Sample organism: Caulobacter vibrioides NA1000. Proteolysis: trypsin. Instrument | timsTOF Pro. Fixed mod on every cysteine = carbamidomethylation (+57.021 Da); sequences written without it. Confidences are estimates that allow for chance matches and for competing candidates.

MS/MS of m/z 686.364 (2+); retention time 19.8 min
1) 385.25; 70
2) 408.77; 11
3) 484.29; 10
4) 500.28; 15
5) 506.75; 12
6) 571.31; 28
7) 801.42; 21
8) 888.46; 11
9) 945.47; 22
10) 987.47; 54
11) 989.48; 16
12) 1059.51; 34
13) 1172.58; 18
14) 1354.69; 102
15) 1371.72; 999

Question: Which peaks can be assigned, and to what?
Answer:
y3+ +PIR 385.25
y4+ +D 500.28
y5+ +A 571.31
y8+ +TTD 888.46
y9+ +G 945.47
y10+ +N 1059.51
y11+ +L 1172.58
b5+ 484.29
b8+ +TTD 801.42
b10+ +AD 987.47
p+ 1371.72

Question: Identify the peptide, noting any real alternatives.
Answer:
  KALNGTTDADPIR - 0.99

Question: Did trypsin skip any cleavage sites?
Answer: The number of missed sites is 1: after K1.

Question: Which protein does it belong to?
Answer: Phosphate regulon transcriptional regulatory protein PhoB (phoB, A0A0H3C4Z4), residues 204 to 216.